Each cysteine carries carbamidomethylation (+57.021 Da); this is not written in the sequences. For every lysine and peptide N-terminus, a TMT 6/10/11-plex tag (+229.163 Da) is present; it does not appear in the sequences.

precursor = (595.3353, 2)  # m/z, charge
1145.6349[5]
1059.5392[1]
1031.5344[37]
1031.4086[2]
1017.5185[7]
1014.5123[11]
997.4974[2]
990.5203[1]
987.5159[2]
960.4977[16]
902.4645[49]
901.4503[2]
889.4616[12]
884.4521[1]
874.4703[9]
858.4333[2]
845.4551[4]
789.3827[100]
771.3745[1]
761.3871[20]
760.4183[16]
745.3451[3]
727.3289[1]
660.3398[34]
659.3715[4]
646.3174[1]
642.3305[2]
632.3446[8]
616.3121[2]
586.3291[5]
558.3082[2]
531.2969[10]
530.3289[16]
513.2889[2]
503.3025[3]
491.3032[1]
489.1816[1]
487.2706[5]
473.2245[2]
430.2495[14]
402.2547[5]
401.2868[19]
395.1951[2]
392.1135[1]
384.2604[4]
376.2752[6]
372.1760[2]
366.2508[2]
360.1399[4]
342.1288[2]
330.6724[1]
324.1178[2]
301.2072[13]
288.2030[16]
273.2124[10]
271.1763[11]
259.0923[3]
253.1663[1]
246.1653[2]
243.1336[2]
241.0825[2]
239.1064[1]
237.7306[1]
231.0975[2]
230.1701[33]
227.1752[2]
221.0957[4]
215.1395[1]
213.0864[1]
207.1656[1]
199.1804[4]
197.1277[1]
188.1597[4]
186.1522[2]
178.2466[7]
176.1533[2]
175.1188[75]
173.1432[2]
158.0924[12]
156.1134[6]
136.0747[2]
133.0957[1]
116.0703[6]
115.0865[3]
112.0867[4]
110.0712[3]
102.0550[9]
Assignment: AETEELIR [almost certain, 99%]
Molecular formula: C48[13C]4H89N12[15N]O18
Share of listed intensity explained: 76%
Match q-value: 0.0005
Organism: Homo sapiens
Observed mass: 1188.656 Da
Annotated peaks: b5 at 789.38; y1 at 175.12; b6 at 902.46; b4 at 660.34; cleaved tag at 230.17; a5 at 761.39; y3 at 401.29; y4 at 530.33; y6 at 760.42; y2 at 288.20; b2 at 430.25; b1 at 301.21; y7 at 889.46; y1-17 at 158.09; y2-17 at 271.18; a1 at 273.21; b3 at 531.30; a6 at 874.47; immonium E at 102.06; a4 at 632.34; a2 at 402.25; parent-18(2+) at 586.33; y5 at 659.37; y3-17 at 384.26; internal LI-28 at 199.18; internal ETE at 360.14; immonium R-17 at 112.09; a3 at 503.30; internal EE at 259.09; internal ETE-18 at 342.13; internal LI at 227.18; b3-18 at 513.29; internal EE-18 at 241.08; internal TEEL at 473.22; internal ET at 231.10; b4-18 at 642.33; internal EEL at 372.18; internal EL at 243.13; internal ETEE at 489.18; b6-18 at 884.45; b5-18 at 771.37; internal ET-18 at 213.09; internal EL-28 at 215.14

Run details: The sample was prepared from Homo sapiens. The sample: material: secretome (cell culture supernatant). Protease: trypsin. Spectra from Q Exactive.